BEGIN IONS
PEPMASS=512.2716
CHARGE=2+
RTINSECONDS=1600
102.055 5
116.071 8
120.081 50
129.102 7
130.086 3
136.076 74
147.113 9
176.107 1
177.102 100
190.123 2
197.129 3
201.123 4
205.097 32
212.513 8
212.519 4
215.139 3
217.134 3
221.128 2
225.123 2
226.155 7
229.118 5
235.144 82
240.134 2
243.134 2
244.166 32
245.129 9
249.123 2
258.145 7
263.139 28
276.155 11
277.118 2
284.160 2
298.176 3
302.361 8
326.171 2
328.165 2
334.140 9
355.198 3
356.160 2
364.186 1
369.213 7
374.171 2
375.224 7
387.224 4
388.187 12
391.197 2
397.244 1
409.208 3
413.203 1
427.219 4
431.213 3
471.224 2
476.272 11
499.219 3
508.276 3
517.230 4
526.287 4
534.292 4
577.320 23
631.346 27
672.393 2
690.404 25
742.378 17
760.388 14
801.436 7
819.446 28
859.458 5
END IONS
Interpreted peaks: y1+ +K at 147.113 | y2+ +E at 276.155 | y3+ +V at 375.224 | y4+ +T at 476.272 | y5+ +T at 577.320 | y6+ +L at 690.404 | y7+ +E at 819.446 | b2+ +GF at 205.097 | b3+ +E at 334.140 | y1-H2O+ at 129.102 | y1-NH3+ at 130.086 | y2-H2O+ at 258.145 | y6-H2O+ at 672.393 | y7-H2O+ at 801.436 | a2+ at 177.102 | int(LT-H2O) at 197.129 | int(TV) at 201.123 | int(LT) at 215.139 | int(EL-H2O) at 225.123 | int(VE) at 229.118 | int(EL) at 243.134 | int(FE-CO) at 249.123 | int(FE) at 277.118 | int(TTVE) at 431.213 | imm. E at 102.055 | imm. F at 120.081
Best hit: GFELTTVEK
Probability correct: 99%
Mods: none | Elemental formula: C46H74N10O16 | Mass error: +0.2 ppm | Protein: NADH-quinone oxidoreductase subunit B (nuoB, Q5ZRT9) | Residues: 10-18 | Residues whose order the peaks leave open: G1-F2

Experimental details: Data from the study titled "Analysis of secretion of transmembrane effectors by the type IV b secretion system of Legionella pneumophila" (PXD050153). The sample comes from Legionella pneumophila. Proteins were subjected to digestion with trypsin. Spectra were recorded on Q Exactive using HCD fragmentation.